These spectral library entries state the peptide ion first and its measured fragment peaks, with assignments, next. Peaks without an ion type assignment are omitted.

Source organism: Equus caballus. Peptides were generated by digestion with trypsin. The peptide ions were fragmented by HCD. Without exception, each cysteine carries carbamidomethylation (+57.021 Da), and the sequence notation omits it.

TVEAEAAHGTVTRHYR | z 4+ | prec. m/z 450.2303
158.092|0.027 y1-17
173.093|0.228 int. EA-28
173.129|1.000 a2
175.119|0.213 y1
183.077|0.117 int. EA-18
195.088|0.037 int. HG
201.087|0.179 int. EA
201.123|0.172 b2
209.104|0.063 int. AH
229.118|0.031 int. VE
258.145|0.027 int. GTV
272.124|0.051 int. AEA
338.181|0.030 y2
376.200|0.184 y9(3+)
399.880|0.036 y10(3+)
423.560|0.067 y11(3+)
466.758|0.048 y7(2+)
475.243|0.066 y3
486.757|0.028 y8-17(2+)
490.253|0.027 y13(3+)
495.267|0.364 y8(2+)
555.286|0.086 y9-17(2+)
563.797|0.375 y9(2+)
599.317|0.274 y10(2+)
626.322|0.053 y11-17(2+)
634.834|0.321 y11(2+)
690.351|0.067 y12-18(2+)
699.352|0.235 y12(2+)
715.366|0.049 y5-17
734.875|0.094 y13(2+)
915.482|0.030 y7-17
972.503|0.099 y8-17
Match confidence: secure, 99%

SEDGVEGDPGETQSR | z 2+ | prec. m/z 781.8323
157.097|0.012 int. GV
173.056|0.018 int. DG
175.119|0.056 y1
189.088|0.107 a2
217.082|0.133 b2
272.125|0.053 int. DGV
314.097|0.016 b3-18
332.109|0.053 b3
371.118|0.030 b4-18
387.690|0.016 y7(2+)
389.132|0.056 b4
401.163|0.013 int. EDGV
470.192|0.015 b5-18
491.256|0.066 y4
677.319|0.030 y6
756.367|0.024 y7-18
757.349|0.026 y7-17
774.375|1.000 y7
889.392|0.025 y8
946.421|0.110 y9
1057.456|0.016 y10-18
1075.466|0.167 y10
1231.550|0.016 y12
Match confidence: secure, 99%

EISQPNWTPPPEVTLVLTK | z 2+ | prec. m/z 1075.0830
147.113|0.030 y1
159.092|0.034 immonium W
184.108|0.043 int. PN-28
198.087|0.069 int. SQ-18
212.103|0.395 int. PN
215.139|0.218 a2
216.098|0.123 int. SQ
225.123|0.059 b2-18
227.102|0.039 int. PE
243.134|0.113 b2
248.160|0.061 y2
311.172|0.054 int. ISQ-18
312.153|0.072 b3-18
326.172|0.033 int. PEV
329.182|0.061 int. ISQ
361.244|0.074 y3
398.182|0.217 int. PNW
421.208|0.096 int. PPPE
423.225|0.067 int. PPEV
440.214|0.046 b4-18
460.314|0.049 y4
499.230|0.119 int. PNWT
520.277|0.201 int. PPPEV
548.835|0.037 y10(2+)
573.398|0.031 y5
597.361|0.050 y11(2+)
621.323|0.081 int. PPPEVT
637.355|0.048 int. PPEVTL
674.444|0.078 y6
999.608|0.099 y9
1096.662|0.232 y10
1175.704|0.073 y11-18
1193.714|1.000 y11
1294.762|0.138 y12
1691.936|0.058 y15
Match confidence: secure, 99%